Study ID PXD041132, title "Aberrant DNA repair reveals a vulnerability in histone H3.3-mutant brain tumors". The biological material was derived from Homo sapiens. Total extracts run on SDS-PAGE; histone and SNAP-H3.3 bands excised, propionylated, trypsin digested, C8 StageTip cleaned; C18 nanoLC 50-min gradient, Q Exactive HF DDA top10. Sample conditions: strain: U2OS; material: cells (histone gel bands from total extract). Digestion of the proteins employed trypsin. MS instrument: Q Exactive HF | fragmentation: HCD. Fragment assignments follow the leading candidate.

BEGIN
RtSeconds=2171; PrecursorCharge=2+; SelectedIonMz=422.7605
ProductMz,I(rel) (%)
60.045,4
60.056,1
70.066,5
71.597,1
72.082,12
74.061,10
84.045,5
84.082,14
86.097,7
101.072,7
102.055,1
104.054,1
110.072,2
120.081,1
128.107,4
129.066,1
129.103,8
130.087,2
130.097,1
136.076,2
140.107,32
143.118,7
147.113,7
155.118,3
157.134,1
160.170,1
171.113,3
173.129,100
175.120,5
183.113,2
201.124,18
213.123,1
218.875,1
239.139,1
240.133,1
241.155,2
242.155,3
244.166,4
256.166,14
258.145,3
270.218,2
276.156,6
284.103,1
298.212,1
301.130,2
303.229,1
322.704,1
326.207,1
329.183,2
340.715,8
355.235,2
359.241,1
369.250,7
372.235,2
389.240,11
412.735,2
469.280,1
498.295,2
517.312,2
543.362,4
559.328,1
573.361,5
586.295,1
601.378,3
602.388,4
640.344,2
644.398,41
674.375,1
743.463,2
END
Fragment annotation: 147.113 [y1], 276.156 [y2], 389.240 [y3], 573.361 [y4], 644.398 [y5], 322.704 [y5 2+], 743.463 [y6], 372.235 [y6 2+], 201.124 [b2], 129.103 [y1-H2O], 130.087 [y1-NH3], 258.145 [y2-H2O], 183.113 [b2-H2O], 74.061 [a1], 173.129 [a2], 244.166 [a3], 143.118 [int. VA-CO], 171.113 [int. VA], 256.166 [int. AK[Propionyl]], 270.218 [int. K[Propionyl]L-CO], 298.212 [int. K[Propionyl]L], 355.235 [int. VAK[Propionyl]], 369.250 [int. AK[Propionyl]L], 498.295 [int. AK[Propionyl]LE], 72.082 [immonium V], 84.045 [immonium E-H2O], 84.082 [immonium K-NH3], 86.097 [immonium L/I], 102.055 [immonium E]
Possible sequences: {"TVAK[Propionyl]LEK": 0.90}
Mods: propionylation on K4
Chemical formula: C38H69N9O12
Monoisotopic mass: 843.5066 Da
Explained intensity: 71%
Cleavages seen: 6 of 6
Taxon: Homo sapiens